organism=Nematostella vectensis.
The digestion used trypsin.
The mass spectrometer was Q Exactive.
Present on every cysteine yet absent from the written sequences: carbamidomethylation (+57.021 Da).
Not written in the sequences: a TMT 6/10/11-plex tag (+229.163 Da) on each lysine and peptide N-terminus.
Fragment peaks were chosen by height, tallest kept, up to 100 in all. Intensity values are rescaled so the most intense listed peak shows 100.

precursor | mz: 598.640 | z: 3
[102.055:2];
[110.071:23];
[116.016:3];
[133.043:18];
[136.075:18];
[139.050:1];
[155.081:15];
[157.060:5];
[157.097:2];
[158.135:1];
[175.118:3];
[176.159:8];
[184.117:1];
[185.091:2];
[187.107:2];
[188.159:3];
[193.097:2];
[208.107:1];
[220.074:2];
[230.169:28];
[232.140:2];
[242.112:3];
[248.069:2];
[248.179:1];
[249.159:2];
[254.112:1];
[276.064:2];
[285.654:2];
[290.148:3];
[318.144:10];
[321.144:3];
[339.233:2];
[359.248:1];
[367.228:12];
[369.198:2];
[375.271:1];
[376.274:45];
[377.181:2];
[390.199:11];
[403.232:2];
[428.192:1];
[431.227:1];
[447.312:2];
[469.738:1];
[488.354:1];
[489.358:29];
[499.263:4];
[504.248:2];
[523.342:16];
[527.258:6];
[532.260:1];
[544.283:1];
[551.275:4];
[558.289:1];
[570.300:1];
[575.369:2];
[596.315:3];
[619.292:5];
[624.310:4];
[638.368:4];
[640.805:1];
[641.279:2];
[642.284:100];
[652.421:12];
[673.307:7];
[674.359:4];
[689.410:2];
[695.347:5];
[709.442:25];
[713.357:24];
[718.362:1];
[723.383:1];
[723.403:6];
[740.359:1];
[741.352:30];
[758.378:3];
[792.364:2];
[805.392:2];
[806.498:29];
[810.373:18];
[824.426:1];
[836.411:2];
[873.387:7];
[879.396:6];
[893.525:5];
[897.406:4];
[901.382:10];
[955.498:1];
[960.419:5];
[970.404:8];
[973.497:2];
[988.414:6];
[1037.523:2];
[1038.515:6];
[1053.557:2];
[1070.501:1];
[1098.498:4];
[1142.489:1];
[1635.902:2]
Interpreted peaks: 376.274: y1 +K, 489.358: y2 +I, 652.421: y3 +Y, 709.442: y4 +G, 806.498: y5 +P, 893.525: y6 +S, 1053.557: y7 +C, 367.228: b1 +H, 184.117: b1^2+, 527.258: b2 +C, 642.284: b3 +D, 741.352: b4 +V, 901.382: b5 +C, 988.414: b6 +S, 1142.489: b8 +PG, 359.248: y1-17, 970.404: b6-18, 339.233: a1, 499.263: a2, 713.357: a4, 873.387: a5, 960.419: a6, 155.081: int PG, 157.097: int SP-28, 185.091: int SP, 220.074: int CS-28, 242.112: int SPG, 248.069: int CS, 276.064: int CD, 318.144: int PGY, 431.227: int PGYI, 110.071: immonium H, 133.043: immonium C(cam), 136.075: immonium Y, 230.169: whole tag
Candidates, best first: {"HCDVCSPGYIK": "99%"}
Chemical formula: C72[13C]8H126N18[15N]2O22S2
Monoisotopic mass: 1792.9006 Da
Share of listed intensity explained: 71%
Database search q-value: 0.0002
Taxon: Nematostella vectensis